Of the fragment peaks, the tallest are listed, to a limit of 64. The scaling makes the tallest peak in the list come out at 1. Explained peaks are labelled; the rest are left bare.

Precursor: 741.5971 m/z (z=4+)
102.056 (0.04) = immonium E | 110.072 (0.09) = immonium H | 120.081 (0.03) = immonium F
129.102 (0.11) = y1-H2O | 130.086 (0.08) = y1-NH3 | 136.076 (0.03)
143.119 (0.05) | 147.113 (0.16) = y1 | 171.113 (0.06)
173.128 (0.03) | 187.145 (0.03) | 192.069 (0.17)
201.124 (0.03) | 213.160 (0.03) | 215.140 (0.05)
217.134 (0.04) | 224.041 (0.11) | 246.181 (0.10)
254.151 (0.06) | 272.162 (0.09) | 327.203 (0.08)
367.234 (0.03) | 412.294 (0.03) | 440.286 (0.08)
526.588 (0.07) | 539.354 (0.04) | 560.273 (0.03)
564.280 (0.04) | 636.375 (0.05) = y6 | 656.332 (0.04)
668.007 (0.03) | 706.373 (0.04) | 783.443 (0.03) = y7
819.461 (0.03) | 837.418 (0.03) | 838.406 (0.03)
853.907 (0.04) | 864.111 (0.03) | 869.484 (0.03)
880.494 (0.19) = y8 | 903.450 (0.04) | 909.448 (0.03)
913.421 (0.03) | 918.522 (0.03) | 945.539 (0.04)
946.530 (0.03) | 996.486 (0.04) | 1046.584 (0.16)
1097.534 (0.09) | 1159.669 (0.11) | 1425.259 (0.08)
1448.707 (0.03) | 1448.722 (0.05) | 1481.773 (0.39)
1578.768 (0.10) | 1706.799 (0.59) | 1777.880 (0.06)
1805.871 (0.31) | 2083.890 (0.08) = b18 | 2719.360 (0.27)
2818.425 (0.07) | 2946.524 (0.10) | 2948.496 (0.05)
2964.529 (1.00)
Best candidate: GTRPDTN(deam)EEIERHSSDEEPFSALAFK, probability 45% or none of these, probability 55%
Precursor neutral mass: 2962.359 Da

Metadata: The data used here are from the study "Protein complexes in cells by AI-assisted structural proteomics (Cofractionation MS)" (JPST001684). This one is from Bacillus subtilis subsp. subtilis str. 168. Conditions of this sample: strain: 168. Protein cleavage by trypsin. Run on Q Exactive.